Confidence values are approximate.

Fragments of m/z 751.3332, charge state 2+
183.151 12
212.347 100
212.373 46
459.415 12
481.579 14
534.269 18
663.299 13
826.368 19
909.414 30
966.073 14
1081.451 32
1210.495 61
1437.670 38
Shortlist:
#1 KVEGDM(ox)YESANSR: 90%
Calculated monoisotopic mass: 1500.6515 Da; Matched intensity: 35%; Bond coverage: 3 of 12; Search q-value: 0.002; Taxon: Homo sapiens; Observed mass: 1500.652 Da; Residues the ladder does not order: K1-M6, S9-R13
Fragment matches: y5 534.269, y6 663.299, y7 826.368, y10-CH4SO 1081.451, y11-CH4SO 1210.495

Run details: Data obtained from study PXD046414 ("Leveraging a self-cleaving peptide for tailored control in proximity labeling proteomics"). Source species: Homo sapiens. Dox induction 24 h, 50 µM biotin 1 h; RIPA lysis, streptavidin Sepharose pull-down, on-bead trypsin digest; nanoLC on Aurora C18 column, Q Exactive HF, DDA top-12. Conditions of this sample: material: cells; extract: streptavidin pull-down of biotinylated proteins. Proteins were digested with trypsin. Instrument of acquisition: Q Exactive HF. Processing: isotope clusters collapsed and converted to charge 1; other peaks left as measured.